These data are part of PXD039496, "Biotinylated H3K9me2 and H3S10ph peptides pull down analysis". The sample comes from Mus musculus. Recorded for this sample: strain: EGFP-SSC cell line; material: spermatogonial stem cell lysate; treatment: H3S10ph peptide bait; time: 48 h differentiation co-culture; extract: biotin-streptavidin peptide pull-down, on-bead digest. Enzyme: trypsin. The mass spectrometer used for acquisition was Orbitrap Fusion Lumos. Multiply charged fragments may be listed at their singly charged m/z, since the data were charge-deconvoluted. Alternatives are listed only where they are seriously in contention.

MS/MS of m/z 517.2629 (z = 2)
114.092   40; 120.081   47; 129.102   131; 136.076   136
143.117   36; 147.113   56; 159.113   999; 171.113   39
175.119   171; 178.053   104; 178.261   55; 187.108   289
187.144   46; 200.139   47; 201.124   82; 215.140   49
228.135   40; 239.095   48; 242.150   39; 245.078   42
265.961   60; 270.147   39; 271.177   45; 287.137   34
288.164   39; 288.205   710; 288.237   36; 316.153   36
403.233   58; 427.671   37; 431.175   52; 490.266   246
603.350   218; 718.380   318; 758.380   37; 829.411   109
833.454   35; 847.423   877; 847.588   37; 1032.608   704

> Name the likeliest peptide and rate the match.
SVEDISDIR (firm, 99%)

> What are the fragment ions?
a2 159.113, y7 847.423, y2 288.205, y6 718.380, b2 187.108, y4 490.266, y5 603.350, y1 175.119, y7-H2O 829.411, int. IS 201.124, y3 403.233, b4 431.175, y2-NH3 271.177, int. ED 245.078, b3 316.153

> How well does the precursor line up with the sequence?
The mass error is +2.4 ppm, as the calculated m/z is 517.2617.

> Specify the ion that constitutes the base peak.
The peak at m/z 159.113 comes from a2, that is, the first 2 residues (SV), charge 1+, minus CO.

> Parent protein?
Ribosomal RNA small subunit methyltransferase NEP1 (Emg1, O35130), residues 179 to 187.

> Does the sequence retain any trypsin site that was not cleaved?
No missed sites.